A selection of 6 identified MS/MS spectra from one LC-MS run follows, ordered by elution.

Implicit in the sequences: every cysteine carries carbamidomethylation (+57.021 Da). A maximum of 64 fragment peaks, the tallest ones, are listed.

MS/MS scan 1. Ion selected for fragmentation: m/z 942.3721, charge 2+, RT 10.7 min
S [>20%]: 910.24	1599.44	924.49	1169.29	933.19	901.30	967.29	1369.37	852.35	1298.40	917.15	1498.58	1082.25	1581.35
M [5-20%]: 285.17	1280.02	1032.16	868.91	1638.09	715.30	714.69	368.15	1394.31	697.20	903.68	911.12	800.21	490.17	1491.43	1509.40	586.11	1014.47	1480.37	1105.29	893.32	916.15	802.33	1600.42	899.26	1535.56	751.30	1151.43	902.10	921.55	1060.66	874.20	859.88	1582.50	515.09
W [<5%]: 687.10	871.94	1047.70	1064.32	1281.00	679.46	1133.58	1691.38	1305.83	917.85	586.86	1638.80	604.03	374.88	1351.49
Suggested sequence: FHTEAESDDTM(ox)NDEAR
Match confidence: secure, 99%
Share of listed intensity explained: 63%
Protein match: Arginine--tRNA ligase (argS, A0A2T5IM40)
Location: 197-212
Annotated peaks:
mz,ion
374.88,y3
490.17,y4
604.03,y5
751.30,y6
852.35,y7
967.29,y8
1082.25,y9
1169.29,y10
1298.40,y11
1369.37,y12
1498.58,y13
1599.44,y14
800.21,y14^2
868.91,y15^2
285.17,b2
515.09,b4
715.30,b6
802.33,b7
917.15,b8
1032.16,b9
1394.31,b12
1509.40,b13
1064.32,y9-18
1151.43,y10-18
1351.49,y12-18
1480.37,y13-18
1581.35,y14-18
368.15,b3-18
697.20,b6-18
899.26,b8-18
1491.43,b13-18
1691.38,b15-18
687.10,a6
1105.29,a10
933.19,p-18^2
1600.42,y14 13C

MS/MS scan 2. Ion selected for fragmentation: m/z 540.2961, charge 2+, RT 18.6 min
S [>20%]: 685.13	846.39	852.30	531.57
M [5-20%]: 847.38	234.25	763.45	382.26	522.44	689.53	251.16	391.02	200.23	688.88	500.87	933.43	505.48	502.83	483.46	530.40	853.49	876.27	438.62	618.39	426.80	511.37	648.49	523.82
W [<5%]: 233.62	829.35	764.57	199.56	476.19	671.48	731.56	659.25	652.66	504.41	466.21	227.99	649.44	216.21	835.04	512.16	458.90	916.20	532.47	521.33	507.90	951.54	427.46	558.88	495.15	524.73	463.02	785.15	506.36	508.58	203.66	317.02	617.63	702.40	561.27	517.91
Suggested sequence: NLYALRDSK
Match confidence: secure, 99%
Share of listed intensity explained: 43%
Protein match: Aspartokinase (C8U37_105124, A0A2T5IN30)
Location: 166-174
Annotated peaks:
mz,ion
234.25,y2
618.39,y5
689.53,y6
852.30,y7
227.99,b2
391.02,b3
731.56,b6
846.39,b7
933.43,b8
216.21,y2-18
829.35,b7-17
200.23,a2
531.57,p-18^2
847.38,b7 13C
853.49,y7 13C

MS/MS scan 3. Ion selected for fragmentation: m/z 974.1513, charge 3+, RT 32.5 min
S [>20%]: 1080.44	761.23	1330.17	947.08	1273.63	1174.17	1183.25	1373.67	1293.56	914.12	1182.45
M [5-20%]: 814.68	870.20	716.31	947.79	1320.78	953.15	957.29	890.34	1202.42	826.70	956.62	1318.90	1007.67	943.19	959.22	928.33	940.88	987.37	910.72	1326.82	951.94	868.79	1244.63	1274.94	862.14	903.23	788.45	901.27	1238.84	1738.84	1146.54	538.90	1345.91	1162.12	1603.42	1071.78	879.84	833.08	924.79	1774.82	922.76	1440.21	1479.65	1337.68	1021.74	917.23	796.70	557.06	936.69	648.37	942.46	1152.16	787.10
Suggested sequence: ELNSLPADKVLIM(ox)CTGSQGEPM(ox)AALSR
Match confidence: probable, 90%
Share of listed intensity explained: 49%
Protein match: Ribonuclease J (rnj, A0A2T5IRA8)
Location: 286-312
Annotated peaks:
mz,ion
761.23,y7
890.34,y8
947.08,y9
814.68,y15^2
1182.45,y22^2
826.70,y23^3
557.06,b5
1293.56,b12
879.84,b16^2
987.37,b18^2
1080.44,b20^2
1273.63,b24^2
1330.17,b25^2
1373.67,b26^2
1202.42,b22^2 or y12-17

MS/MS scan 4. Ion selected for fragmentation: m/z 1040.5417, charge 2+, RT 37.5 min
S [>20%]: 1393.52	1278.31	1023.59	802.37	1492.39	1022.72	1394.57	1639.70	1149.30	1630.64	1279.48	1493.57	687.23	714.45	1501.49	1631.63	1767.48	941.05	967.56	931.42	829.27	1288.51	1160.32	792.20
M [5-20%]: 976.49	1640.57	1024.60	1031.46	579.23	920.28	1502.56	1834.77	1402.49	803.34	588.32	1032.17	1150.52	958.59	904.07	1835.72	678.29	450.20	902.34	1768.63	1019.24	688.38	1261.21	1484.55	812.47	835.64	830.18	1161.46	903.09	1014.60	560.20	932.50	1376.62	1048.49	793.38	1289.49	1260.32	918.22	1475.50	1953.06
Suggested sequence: KALGAFVDETQQNVEGFVK
Match confidence: secure, 99%
Share of listed intensity explained: 77%
Protein match: Argininosuccinate synthase (argG, A0A2T5IMJ8)
Location: 329-347
Annotated peaks:
mz,ion
450.20,y4
579.23,y5
678.29,y6
792.20,y7
920.28,y8
1048.49,y9
1149.30,y10
1278.31,y11
1393.52,y12
1492.39,y13
1639.70,y14
1767.48,y16
941.05,y17^2
976.49,y18^2
588.32,b6
687.23,b7
802.37,b8
931.42,b9
1160.32,b11
1288.51,b12
1402.49,b13
1501.49,b14
1630.64,b15
1834.77,b17
902.34,y8-18
1475.50,y13-17
1484.55,b14-17
560.20,a6
967.56,b18^2 or y18-18^2
1031.46,p-18^2
688.38,b7 13C
793.38,y7 13C
803.34,b8 13C
932.50,b9 13C
1161.46,b11 13C
1279.48,y11 13C
1289.49,b12 13C
1394.57,y12 13C
1493.57,y13 13C
1502.56,b14 13C
1631.63,b15 13C
1640.57,y14 13C
1768.63,y16 13C
1835.72,b17 13C

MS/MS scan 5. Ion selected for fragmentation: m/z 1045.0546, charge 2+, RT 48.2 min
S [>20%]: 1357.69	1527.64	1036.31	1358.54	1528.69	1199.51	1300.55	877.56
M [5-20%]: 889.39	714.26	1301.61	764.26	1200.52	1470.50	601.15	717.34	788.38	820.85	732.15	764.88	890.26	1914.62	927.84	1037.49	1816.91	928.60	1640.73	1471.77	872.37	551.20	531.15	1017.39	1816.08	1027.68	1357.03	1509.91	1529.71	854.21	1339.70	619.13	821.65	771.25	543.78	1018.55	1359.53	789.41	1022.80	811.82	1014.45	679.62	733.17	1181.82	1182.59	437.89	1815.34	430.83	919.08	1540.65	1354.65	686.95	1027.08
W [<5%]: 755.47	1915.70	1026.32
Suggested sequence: AYTLLGLGTYFTAGEKEVR
Match confidence: secure, 99%
Share of listed intensity explained: 62%
Protein match: Ribosome-binding ATPase YchF (ychF, A0A2T5IIE0)
Location: 276-294
Annotated peaks:
mz,ion
531.15,y4
717.34,y6
788.38,y7
889.39,y8
1199.51,y10
1300.55,y11
1357.69,y12
679.62,y12^2
1470.50,y13
1527.64,y14
764.26,y14^2
1640.73,y15
820.85,y15^2
877.56,y16^2
927.84,y17^2
619.13,b6
732.15,b7
1339.70,y12-18
755.47,y14-18^2
811.82,y15-18^2
919.08,y17-18^2
601.15,b6-18
714.26,b7-18
1354.65,b13-18
1540.65,b15-18
872.37,b9-18 or y8-17
733.17,b7 13C
1358.54,y12 13C
1528.69,y14 13C

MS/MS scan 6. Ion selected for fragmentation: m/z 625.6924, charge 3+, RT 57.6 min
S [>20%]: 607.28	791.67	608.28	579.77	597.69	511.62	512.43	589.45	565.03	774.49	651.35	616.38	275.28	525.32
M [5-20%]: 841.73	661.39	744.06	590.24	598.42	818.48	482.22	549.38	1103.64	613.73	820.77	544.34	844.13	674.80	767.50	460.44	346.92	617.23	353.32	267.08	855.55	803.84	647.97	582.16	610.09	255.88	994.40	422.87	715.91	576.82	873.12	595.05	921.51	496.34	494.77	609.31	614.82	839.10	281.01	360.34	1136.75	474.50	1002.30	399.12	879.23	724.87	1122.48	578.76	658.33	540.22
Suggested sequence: AYTAQIAVLAVLSDALGAK
Match confidence: probable, 90%
Share of listed intensity explained: 11%
Protein match: Glutamine--fructose-6-phosphate aminotransferase [isomerizing] (glmS, A0A2T5INW7)
Location: 403-421
Annotated peaks:
mz,ion
275.28,y3
661.39,y7
774.49,y8
578.76,y12^2
818.48,b8
651.35,b13^2

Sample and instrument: The biological material was derived from Trichococcus patagoniensis. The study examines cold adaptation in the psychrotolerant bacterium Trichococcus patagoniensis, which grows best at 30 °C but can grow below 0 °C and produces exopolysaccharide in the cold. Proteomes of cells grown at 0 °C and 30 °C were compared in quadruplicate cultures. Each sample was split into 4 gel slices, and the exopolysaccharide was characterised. Proteolysis: trypsin. Instrument used: LTQ Orbitrap. Fragmentation used: CID. Fragment tolerance: 0.5 m/z.